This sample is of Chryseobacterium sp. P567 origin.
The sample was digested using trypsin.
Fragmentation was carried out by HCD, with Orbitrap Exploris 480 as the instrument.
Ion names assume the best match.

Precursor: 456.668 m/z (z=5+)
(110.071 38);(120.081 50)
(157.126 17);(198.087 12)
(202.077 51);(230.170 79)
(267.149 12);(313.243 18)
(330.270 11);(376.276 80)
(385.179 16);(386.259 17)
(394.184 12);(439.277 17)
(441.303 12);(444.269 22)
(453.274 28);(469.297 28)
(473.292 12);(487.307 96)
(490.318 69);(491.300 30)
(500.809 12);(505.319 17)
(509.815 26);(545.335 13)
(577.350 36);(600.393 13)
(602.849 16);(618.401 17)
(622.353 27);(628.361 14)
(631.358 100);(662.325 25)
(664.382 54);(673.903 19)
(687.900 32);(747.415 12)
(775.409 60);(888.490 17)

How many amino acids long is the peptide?
A total of 17 residues.

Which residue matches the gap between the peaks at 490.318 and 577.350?
The residue mass of serine (S) is 87.032, which matches the gap of 87.032.

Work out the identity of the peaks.
y(1)+ +K(tmt) (376.276) | y(2)+ +N (490.318) | y(3)+ +S (577.350) | y(4)+ +S (664.382) | b(2)+ +EK(tmt) (487.307) | b(3)+ +L (600.393) | b(6)++ +PAH (453.274) | b(7)++ +L (509.815) | b(8)++ +A (545.335) | b(9)++ +D (602.849) | b(10)++ +G (631.358) | b(11)++ +L (687.900) | y(2)-NH3+ (473.292) | y(5)-NH3+ (775.409) | y(6)-NH3+ (888.490) | y(12)-H2O++ (747.415) | b(2)-H2O+ (469.297) | b(6)-H2O++ (444.269) | b(7)-H2O++ (500.809) | b(10)-H2O++ (622.353) | Imm-H (110.071) | intact tag (230.170)

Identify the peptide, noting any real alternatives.
EK(tmt)LPAHLADGLIQSSNK(tmt)
P(correct): 99%

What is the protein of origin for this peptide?
IucA/IucC family siderophore biosynthesis protein (EU348_10535, A0A411DMM2, Chryseobacterium indologenes), residues 475 to 491; the same sequence is also encoded elsewhere (other genes: 1).